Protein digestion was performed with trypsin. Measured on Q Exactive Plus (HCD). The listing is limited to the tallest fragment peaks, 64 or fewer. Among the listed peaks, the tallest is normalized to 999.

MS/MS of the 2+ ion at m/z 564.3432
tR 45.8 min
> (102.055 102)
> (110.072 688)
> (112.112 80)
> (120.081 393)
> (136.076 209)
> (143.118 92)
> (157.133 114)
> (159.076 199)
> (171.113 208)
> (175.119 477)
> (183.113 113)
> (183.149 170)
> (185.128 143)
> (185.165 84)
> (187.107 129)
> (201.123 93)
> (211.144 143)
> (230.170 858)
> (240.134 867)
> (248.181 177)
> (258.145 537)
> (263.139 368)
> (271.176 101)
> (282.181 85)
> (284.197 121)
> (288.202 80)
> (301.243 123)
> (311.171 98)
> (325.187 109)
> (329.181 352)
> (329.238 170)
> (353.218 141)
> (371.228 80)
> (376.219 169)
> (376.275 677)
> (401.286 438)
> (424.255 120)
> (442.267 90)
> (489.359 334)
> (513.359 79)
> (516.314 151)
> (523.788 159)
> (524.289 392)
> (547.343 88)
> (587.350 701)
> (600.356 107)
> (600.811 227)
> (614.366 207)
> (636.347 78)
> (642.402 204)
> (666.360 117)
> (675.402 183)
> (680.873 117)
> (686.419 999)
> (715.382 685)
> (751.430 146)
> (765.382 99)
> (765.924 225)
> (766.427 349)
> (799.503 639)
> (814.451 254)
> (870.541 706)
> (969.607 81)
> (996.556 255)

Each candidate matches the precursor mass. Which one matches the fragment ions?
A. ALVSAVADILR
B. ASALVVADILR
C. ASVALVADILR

The peptide is ASVALVADILR (C). Matched b and y ions by option: 10 for A, 9 for B and 13 for C.

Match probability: 99%
Interpreted peaks:
175.12  y1+
288.20  y2+
401.29  y3+
516.31  y4+
587.35  y5+
686.42  y6+
799.50  y7+
870.54  y8+
969.61  y9+
159.08  b2+
258.15  b3+
329.18  b4+
442.27  b5+
271.18  y2-NH3+
240.13  b3-H2O+
311.17  b4-H2O+
424.26  b5-H2O+
284.20  int. VAL
371.23  int. SVAL